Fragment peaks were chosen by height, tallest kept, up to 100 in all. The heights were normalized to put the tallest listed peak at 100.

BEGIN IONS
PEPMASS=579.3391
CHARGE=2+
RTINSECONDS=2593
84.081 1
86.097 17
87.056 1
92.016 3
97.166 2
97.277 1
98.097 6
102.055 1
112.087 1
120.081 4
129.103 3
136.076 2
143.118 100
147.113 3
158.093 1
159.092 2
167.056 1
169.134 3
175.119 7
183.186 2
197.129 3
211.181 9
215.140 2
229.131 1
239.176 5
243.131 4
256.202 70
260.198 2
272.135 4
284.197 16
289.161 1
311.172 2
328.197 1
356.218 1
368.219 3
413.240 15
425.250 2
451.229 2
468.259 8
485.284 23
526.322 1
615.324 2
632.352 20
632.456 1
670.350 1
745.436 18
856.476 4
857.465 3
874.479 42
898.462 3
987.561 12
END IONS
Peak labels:
175.119 → y1
289.161 → y2
485.284 → y4
632.352 → y5
745.436 → y6
874.479 → y7
987.561 → y8
284.197 → b2
413.240 → b3
526.322 → b4
158.093 → y1-NH3
272.135 → y2-NH3
468.259 → y4-NH3
615.324 → y5-NH3
856.476 → y7-H2O
143.118 → a1
256.202 → a2
169.134 → internal PV-CO
197.129 → internal PV
311.172 → internal PVN
356.218 → internal LEL
86.097 → imm. L/I
87.056 → imm. N
102.055 → imm. E
112.087 → imm. R-NH3
120.081 → imm. F
Candidate: (+57.02)-LLELFPVNR
Match confidence: fairly high, 85%
Calculated monoisotopic mass: 1156.6604 Da
Precursor mass error: +2.8 ppm
Share of listed intensity explained: 85%

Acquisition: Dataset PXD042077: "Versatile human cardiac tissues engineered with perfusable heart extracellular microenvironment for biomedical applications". The biological source of the sample is Sus scrofa domesticus. Peptides were generated by digestion with trypsin. Acquired on Q Exactive HF with HCD.